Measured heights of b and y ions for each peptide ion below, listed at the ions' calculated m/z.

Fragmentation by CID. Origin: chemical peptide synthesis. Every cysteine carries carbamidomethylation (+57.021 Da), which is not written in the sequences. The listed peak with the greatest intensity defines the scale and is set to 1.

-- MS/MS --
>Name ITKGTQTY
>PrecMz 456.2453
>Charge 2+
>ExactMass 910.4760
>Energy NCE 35
#MZ|rel. int.|Ion
798.399|0.42|y7
730.409|0.86|b7
697.352|1.00|y6
629.362|0.58|b6
569.257|0.11|y5
512.235|0.01|y4
501.303|0.11|b5
411.187|0.09|y3
400.255|0.03|b4
399.703|0.01|y7 2+
365.708|0.14|b7 2+
343.234|0.12|b3
283.129|0.55|y2
215.139|0.39|b2
182.081|0.50|y1

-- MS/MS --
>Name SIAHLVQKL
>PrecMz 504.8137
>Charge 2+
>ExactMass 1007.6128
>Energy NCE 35
#MZ|rel. int.|Ion
877.525|0.09|b8
808.504|0.45|y7
749.430|1.00|b7
737.467|0.28|y6
621.372|0.48|b6
600.408|0.26|y5
522.303|0.32|b5
487.324|0.56|y4
461.298|0.11|y8 2+
439.266|0.55|b8 2+
409.219|0.22|b4
404.756|0.89|y7 2+
388.255|0.08|y3
375.219|0.02|b7 2+
369.237|0.27|y6 2+
272.160|0.07|b3
260.197|0.30|y2
244.166|0.01|y4 2+
201.123|0.20|b2

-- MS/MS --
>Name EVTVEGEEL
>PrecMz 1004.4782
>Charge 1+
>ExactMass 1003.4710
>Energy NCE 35
#MZ|rel. int.|Ion
873.384|1.00|b8
776.367|0.37|y7
744.341|0.45|b7
675.320|0.20|y6
615.298|0.09|b6
576.251|0.36|y5
558.277|0.24|b5
447.209|0.01|y4
429.234|0.03|b4
330.166|0.03|b3

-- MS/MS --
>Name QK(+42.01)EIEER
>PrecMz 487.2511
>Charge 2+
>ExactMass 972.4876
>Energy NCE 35
#MZ|rel. int.|Ion
845.436|0.04|y6
799.383|0.07|b6
675.331|0.63|y5
670.341|0.04|b5
546.288|0.69|y4
541.298|0.03|b4
433.204|1.00|y3
428.214|0.06|b3
423.222|0.04|y6 2+
400.195|0.02|b6 2+
338.169|0.01|y5 2+
304.162|0.45|y2
299.171|0.09|b2
175.119|0.17|y1

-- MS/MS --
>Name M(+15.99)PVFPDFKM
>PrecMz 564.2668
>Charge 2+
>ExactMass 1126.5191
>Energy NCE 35
#MZ|rel. int.|Ion
980.491|0.07|y8
978.475|0.13|b8
883.438|0.18|y7
850.380|0.50|b7
784.370|0.52|y6
703.312|0.86|b6
637.301|0.52|y5
588.285|0.02|b5
540.249|0.15|y4
491.232|0.60|b4
490.749|0.10|y8 2+
489.741|0.17|b8 2+
442.223|0.07|y7 2+
425.222|1.00|y3
392.689|0.04|y6 2+
344.164|0.23|b3
319.154|0.02|y5 2+
278.153|0.10|y2
245.095|0.31|b2

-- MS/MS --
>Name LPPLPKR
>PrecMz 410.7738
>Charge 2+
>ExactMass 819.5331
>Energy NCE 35
#MZ|rel. int.|Ion
707.456|0.02|y6
646.429|0.01|b6
610.404|1.00|y5
513.351|0.03|y4
421.281|0.02|b4
400.267|0.09|y3
354.232|0.95|y6 2+
308.197|0.02|b3
305.705|0.18|y5 2+
211.144|0.26|b2
175.119|0.03|y1

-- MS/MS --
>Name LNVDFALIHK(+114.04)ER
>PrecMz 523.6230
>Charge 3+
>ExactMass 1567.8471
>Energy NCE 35
#MZ|rel. int.|Ion
728.389|0.13|y11 2+
683.358|0.02|y4
671.367|1.00|y10 2+
621.833|0.34|y9 2+
564.320|0.23|y8 2+
546.299|0.01|y3
512.285|0.05|b9 2+
490.785|0.09|y7 2+
455.267|0.04|y6 2+
442.230|0.01|b4
398.725|0.02|y5 2+
342.183|0.02|y4 2+
327.203|0.03|b3
228.134|0.15|b2